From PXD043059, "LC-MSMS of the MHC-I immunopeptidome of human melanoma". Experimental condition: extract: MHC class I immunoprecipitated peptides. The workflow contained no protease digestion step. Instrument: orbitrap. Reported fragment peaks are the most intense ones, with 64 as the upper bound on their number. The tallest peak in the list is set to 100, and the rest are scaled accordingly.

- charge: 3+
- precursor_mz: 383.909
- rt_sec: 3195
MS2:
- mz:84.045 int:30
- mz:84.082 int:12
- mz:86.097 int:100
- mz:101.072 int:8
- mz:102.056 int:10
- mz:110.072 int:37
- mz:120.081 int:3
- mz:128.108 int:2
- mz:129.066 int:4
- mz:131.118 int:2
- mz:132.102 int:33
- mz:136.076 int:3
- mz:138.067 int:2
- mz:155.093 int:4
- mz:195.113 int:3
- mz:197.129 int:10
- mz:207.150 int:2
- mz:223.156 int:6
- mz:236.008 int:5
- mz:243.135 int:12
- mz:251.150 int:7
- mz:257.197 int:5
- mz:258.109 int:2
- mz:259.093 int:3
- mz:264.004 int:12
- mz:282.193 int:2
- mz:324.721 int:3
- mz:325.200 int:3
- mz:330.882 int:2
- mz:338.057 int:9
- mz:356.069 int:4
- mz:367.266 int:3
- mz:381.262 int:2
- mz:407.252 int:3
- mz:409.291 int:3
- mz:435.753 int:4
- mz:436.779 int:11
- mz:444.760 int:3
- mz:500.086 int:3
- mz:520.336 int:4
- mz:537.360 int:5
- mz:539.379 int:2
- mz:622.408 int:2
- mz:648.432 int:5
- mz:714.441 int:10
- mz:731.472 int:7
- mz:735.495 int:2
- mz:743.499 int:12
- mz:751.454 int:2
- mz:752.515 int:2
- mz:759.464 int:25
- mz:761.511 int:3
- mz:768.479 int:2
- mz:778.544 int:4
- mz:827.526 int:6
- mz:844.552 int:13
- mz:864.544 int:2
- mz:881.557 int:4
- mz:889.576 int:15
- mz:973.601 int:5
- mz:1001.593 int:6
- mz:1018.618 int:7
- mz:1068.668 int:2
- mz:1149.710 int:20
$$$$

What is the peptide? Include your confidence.
HLRLKLQEL
Estimated probability: 99%

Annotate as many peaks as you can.
ion	m/z
y1	132.102
b2	251.150
b3	407.252
b4	520.336
b5	648.432
b5++	324.721
b6	761.511
b6++	381.262
b7	889.576
b8	1018.618
y2-H2O	243.135
y7-H2O	881.557
b6-H2O	743.499
b7-NH3++	436.779
b8-NH3	1001.593
a2	223.156
prec	1149.710
int. QE	258.109
immonium E-H2O	84.045
immonium K-NH3	84.082
immonium L/I	86.097
immonium Q	101.072
immonium E	102.056
immonium H	110.072

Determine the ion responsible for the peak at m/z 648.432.
m/z 648.432 corresponds to b5, i.e. the first 5 residues (HLRLK), charge 1+.

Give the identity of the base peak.
m/z 86.097 corresponds to immonium L/I, i.e. the immonium ion of leucine or isoleucine.